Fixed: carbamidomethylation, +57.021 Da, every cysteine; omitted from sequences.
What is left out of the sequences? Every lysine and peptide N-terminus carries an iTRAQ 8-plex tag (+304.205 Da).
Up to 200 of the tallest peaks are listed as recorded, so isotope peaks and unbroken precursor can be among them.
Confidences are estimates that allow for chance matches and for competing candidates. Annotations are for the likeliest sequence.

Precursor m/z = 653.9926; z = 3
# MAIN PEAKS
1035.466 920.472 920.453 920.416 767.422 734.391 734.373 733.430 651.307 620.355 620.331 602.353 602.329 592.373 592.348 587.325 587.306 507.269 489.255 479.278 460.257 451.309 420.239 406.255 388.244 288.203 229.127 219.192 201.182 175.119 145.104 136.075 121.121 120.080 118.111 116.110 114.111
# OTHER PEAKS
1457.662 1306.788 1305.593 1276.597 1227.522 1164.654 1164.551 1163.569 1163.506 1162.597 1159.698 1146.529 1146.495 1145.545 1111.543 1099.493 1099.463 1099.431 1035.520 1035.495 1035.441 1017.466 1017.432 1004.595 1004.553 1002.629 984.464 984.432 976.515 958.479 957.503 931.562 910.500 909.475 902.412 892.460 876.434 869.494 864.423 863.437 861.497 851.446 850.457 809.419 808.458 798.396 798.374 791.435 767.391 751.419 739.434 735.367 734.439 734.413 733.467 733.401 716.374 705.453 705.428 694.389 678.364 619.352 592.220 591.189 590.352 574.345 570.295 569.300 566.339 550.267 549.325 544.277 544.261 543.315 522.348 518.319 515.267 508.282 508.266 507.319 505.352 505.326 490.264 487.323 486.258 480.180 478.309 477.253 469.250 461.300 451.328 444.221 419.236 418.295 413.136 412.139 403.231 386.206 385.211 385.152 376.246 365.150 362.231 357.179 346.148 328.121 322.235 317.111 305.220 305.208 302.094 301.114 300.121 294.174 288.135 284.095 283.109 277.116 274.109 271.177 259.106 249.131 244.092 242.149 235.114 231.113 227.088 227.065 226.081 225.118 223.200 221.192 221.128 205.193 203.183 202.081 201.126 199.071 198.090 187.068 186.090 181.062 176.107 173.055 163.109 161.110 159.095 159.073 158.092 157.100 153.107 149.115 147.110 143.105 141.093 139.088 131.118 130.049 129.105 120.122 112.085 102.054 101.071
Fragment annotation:
y1 +R: 175.119
y2 +L: 288.203
y3 +D: 403.231
y4 +M(ox): 550.267
y5 +T: 651.307
y6 +F: 798.374
y8 +GE: 984.464
y9 +D: 1099.463
y10 +Q: 1227.522
b1 +D: 420.239
b2 +S: 507.269
b3 +L: 620.355
b4 +L: 733.430
b5 +Q: 861.497
b6 +D: 976.515
b8 +GE: 1162.597
y1-NH3: 158.092
y2-NH3: 271.177
y3-H2O: 385.211
y3-NH3: 386.206
y9-CH4SO: 1035.466
b2-H2O: 489.255
b3-H2O: 602.353
b8-NH3: 1145.545
a2: 479.278
int DG: 173.055
int LQ: 242.149
int QD: 244.092
int EF-H2O: 259.106
int EF: 277.116
int QDG: 301.114
int LQD: 357.179
immonium Q: 101.071
immonium E: 102.054
immonium R-NH3: 112.085
tag reporter: 114.111
tag reporter: 116.110
tag reporter: 118.111
tag reporter: 120.122
tag reporter: 121.121
Best hit: DSLLQDGEFTM(ox)DLR (very strong)
Calculated monoisotopic mass: 1958.9562 Da | Share of listed intensity explained: 44% | Bonds covered: 12 of 13 | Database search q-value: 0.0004

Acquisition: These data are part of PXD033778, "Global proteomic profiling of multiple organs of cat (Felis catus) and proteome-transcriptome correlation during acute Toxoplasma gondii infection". The specimen is from Felis catus. Protein digestion was performed with trypsin. Acquisition was done on TripleTOF 5600.